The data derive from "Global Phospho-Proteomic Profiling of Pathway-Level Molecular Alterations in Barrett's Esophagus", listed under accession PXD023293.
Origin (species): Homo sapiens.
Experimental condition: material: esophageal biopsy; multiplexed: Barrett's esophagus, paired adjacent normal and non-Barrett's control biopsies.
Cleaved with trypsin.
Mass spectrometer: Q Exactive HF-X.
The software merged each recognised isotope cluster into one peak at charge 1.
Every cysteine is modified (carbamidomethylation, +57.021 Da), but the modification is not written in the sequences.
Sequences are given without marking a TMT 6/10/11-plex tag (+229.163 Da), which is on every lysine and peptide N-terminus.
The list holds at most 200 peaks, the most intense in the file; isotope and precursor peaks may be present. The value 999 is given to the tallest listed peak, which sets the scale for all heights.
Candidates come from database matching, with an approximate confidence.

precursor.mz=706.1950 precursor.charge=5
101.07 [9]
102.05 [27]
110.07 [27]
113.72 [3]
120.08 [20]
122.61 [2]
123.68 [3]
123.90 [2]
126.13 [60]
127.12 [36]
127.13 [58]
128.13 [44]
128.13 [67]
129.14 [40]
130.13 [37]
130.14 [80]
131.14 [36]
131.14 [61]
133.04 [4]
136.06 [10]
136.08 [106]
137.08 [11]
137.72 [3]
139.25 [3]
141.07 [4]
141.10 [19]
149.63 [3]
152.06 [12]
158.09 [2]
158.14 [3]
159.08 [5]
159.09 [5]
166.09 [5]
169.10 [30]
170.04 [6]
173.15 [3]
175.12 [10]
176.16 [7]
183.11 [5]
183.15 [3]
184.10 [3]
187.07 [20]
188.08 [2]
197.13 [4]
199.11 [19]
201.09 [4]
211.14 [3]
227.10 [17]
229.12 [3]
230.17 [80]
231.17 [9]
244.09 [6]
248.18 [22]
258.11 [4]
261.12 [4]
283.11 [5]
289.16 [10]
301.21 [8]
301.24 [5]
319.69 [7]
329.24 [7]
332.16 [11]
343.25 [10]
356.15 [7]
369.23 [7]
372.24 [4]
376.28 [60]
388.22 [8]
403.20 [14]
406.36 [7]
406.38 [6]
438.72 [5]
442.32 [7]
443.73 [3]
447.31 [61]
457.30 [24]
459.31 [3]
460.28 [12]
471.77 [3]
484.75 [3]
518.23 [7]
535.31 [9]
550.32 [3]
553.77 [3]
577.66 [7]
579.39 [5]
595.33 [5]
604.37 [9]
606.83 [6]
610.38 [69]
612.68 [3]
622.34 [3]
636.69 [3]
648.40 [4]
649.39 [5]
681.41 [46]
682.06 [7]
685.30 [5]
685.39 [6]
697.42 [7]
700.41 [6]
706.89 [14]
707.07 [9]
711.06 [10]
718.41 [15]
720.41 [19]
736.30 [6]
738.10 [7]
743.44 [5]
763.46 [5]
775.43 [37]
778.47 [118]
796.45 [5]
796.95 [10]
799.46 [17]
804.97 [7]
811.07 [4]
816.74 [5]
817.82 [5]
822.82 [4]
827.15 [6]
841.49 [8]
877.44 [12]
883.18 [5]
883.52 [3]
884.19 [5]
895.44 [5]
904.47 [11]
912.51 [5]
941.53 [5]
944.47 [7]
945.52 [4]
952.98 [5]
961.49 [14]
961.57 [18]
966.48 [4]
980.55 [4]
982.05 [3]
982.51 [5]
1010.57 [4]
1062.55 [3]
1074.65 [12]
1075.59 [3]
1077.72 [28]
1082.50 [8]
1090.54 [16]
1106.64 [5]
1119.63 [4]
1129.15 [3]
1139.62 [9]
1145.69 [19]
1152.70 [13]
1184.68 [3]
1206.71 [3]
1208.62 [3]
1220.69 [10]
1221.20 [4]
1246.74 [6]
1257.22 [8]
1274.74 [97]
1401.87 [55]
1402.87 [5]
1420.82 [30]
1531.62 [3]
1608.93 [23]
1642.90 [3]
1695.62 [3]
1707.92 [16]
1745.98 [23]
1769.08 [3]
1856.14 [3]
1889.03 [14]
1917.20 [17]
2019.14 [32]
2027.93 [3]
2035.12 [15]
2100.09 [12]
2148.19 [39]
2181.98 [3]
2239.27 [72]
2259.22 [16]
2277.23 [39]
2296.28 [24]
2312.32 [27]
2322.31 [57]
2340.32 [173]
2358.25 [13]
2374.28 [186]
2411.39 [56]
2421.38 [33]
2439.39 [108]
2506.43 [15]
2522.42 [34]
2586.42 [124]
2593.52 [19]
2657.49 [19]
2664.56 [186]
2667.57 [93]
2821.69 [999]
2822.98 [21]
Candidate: SGKTELAEPIAIRPTSETVM(ox)YPAYAK
Reliability: confident, 99%
Mods: oxidation on M20 | Molecular formula: C150[13C]12H263N34[15N]3O47S | Calculated mass: 3525.9361 Da | Explained intensity: 40% | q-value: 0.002 | From protein: Bifunctional glutamate/proline--tRNA ligase (EPRS1, P07814) | Position in protein: 1107-1132 | Precursor neutral mass: 3525.939 Da | Residues whose order the peaks leave open: S1-E5, P9-E17
Peaks accounted for:
ion	m/z
y1	376.28
y2	447.31
y3	610.38
y4	681.41
y5	778.47
y6	941.53
b5	961.57
b6	1074.65
b7	1145.69
b8	1274.74
b17	2239.27
b18	2340.32
b19	2439.39
b20	2586.42
b18-H2O	2322.31
b19-H2O	2421.38
b20-CH4SO	2522.42
a8	1246.74
a18	2312.32
a19	2411.39
YPA internal	332.16
immonium E	102.05
immonium Y	136.08
tag ion	230.17
tag reporter	126.13
tag reporter	127.12
tag reporter	127.13
tag reporter	128.13
tag reporter	128.13
tag reporter	129.14
tag reporter	130.13
tag reporter	130.14
tag reporter	131.14
tag reporter	131.14
immonium Y isotope	137.08
tag ion isotope	231.17